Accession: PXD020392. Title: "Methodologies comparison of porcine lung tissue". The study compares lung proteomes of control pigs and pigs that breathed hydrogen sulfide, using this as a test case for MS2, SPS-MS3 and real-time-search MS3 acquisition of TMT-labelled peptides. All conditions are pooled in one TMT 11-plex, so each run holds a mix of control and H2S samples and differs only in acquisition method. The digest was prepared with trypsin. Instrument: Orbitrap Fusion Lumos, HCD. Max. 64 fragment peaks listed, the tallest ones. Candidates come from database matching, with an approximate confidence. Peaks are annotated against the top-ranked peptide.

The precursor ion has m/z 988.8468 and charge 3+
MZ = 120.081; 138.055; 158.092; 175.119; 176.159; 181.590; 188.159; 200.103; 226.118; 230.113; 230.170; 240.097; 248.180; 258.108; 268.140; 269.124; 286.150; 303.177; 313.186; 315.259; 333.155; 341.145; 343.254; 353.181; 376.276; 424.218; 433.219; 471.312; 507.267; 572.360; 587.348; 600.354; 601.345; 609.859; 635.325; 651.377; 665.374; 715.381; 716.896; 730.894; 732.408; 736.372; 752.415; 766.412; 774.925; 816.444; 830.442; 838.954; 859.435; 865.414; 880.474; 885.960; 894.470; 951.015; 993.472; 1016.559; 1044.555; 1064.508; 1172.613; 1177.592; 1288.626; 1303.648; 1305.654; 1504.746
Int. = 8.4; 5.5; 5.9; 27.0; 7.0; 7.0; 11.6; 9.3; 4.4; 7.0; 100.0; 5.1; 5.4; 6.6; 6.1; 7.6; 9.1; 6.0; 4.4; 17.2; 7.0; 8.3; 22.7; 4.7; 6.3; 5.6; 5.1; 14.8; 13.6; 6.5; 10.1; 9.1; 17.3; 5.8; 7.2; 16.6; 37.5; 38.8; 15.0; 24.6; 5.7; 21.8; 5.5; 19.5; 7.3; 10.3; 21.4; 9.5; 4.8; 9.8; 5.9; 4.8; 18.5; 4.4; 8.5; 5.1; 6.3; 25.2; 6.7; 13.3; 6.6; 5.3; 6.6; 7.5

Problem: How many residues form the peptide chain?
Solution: Number of residues: 21.

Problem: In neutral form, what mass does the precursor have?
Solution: 2963.519 Da, found by subtracting 1.00728 from the m/z and multiplying the difference by 3.

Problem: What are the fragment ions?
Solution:
175.12,y1 +R
303.18,y2 +Q
507.27,y4 +GF
635.33,y5 +Q
736.37,y6 +T
865.41,y7 +E
993.47,y8 +Q
1064.51,y9 +A
1177.59,y10 +L
1305.65,y11 +Q
1504.75,y13 +AQ
343.25,b1 +[TMT6plex]-L
471.31,b2 +Q
600.35,b3 +E
715.38,b4 +D
601.35,b6 2+ +K[TMT6plex]E
665.37,b7 2+ +Q
730.89,b8 2+ +M
766.41,b9 2+ +A
830.44,b10 2+ +Q
894.47,b11 2+ +Q
951.02,b12 2+ +L
158.09,y1-NH3
286.15,y2-NH3
1288.63,y11-NH3
885.96,b11-NH3 2+
315.26,a1
572.36,a3
200.10,int. AQ
230.11,int. TQ
240.10,int. QE-H2O
258.11,int. QE
313.19,int. QLA
333.16,int. QGF
120.08,immonium F
230.17,cleaved tag

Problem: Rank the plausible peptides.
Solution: [TMT6plex]-LQEDK[TMT6plex]EQMAQQLAQETQGFQR
Estimated probability: 99%
Competing matches: none

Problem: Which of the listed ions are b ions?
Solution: b1, b2, b3, b4, b6, b7, b8, b9, b10, b11 and b12.